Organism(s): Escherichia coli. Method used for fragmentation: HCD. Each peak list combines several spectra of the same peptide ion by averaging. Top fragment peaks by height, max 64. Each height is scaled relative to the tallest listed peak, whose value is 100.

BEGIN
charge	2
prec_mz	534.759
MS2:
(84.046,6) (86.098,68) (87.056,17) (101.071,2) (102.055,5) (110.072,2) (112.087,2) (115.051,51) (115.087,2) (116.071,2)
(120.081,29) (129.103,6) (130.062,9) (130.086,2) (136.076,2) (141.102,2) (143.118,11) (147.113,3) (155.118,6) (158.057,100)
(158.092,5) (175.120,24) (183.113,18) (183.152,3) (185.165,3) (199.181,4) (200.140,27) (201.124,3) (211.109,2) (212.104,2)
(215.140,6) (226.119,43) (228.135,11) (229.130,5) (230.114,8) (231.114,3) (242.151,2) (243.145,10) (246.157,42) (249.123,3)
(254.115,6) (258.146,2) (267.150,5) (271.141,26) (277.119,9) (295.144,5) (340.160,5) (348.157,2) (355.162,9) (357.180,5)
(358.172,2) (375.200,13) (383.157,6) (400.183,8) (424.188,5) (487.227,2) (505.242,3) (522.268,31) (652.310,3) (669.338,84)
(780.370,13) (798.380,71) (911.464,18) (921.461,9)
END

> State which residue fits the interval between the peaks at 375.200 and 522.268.
For a gap of 147.068, the match is phenylalanine (F), with residue mass 147.068.

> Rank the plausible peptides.
(+43.01)-NIEFFEAR, confident

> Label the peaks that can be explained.
y1 +R (175.120) | y2 +A (246.157) | y3 +E (375.200) | y4 +F (522.268) | y5 +F (669.338) | y6 +E (798.380) | y7 +I (911.464) | b1 +(+43.01)-N (158.057) | b2 +I (271.141) | b3 +E (400.183) | y1-NH3 (158.092) | y2-NH3 (229.130) | y3-NH3 (358.172) | y4-NH3 (505.242) | y5-NH3 (652.310) | y6-H2O (780.370) | b2-NH3 (254.115) | b3-NH3 (383.157) | a1 (130.062) | a2 (243.145) | EF-CO internal (249.123) | FF-CO internal (267.150) | EF internal (277.119) | FF internal (295.144) | FEA internal (348.157) | EFF internal (424.188) | imm(E-H2O) (84.046) | imm(L/I) (86.098) | imm(N) (87.056) | imm(E) (102.055) | imm(R-NH3) (112.087) | imm(F) (120.081)

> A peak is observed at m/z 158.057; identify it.
The peak at m/z 158.057 comes from b1, that is, the first residue (N), charge 1+.

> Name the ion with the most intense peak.
Peak m/z 158.057 -> b1: the first residue (N), charge 1+.